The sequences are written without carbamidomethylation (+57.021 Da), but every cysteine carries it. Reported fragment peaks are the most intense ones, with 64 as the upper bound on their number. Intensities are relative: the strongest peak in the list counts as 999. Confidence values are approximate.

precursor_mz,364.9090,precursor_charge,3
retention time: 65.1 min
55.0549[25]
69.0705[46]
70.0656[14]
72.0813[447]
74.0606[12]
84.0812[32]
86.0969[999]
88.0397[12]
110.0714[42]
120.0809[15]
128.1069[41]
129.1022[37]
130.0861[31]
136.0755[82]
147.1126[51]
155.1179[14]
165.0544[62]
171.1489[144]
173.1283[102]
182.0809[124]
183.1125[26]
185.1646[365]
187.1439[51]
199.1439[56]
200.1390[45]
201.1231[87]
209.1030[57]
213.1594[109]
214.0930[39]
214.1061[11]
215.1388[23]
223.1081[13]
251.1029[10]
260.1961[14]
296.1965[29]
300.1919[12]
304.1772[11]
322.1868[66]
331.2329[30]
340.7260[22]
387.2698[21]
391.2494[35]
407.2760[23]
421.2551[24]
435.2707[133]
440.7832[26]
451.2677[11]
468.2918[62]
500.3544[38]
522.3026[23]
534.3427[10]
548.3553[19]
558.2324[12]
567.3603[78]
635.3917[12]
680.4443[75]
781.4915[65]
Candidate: IVVTLVHALK
Assignment confidence: 99%
Close rivals: none in contention
PTMs: none; Formula: C52H93N13O12; Monoisotopic mass: 1091.7067 Da; Precursor mass error: -1.4 ppm; Cleavages seen: 8 of 9; Protein's organism: Cryptococcus neoformans; Neutral mass: 1091.705 Da
Marked peaks: 86.10 = Imm-L/I | 72.08 = Imm-V | 185.16 = a2 | 171.15 = int. VV-CO | 213.16 = b2 | 173.13 = int. VT-CO | 201.12 = int. VT | 567.36 = y5 | 680.44 = y6 | 322.19 = int. HAL | 781.49 = y7 | 468.29 = y4 | 209.10 = int. HA | 199.14 = int. VV | 187.14 = int. TL-CO | 147.11 = y1 | 110.07 = Imm-H | 129.10 = y1-H2O | 391.25 = y7++ | 84.08 = Imm-K-NH3 | 130.09 = y1-NH3 | 331.23 = y3 | 440.78 = y8++ | 183.11 = int. VT-H2O | 421.26 = int. LVHA | 215.14 = int. TL | 340.73 = y6++ | 260.20 = y2 | 74.06 = y1++ | 300.19 = int. VVT | 451.27 = y4-NH3

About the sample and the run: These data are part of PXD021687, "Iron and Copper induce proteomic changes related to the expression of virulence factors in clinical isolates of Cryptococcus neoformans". Organism of origin: Cryptococcus neoformans VNI. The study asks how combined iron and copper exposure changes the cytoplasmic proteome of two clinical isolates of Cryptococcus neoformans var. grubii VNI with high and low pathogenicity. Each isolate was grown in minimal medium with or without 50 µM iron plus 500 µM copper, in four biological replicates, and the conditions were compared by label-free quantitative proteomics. Recorded for this sample: strain: clinical isolate 2807 (VNI); material: cytoplasmic protein extract of yeast cells; medium: minimal medium. Proteolytic enzyme: trypsin. Acquisition was done on Q Exactive HF.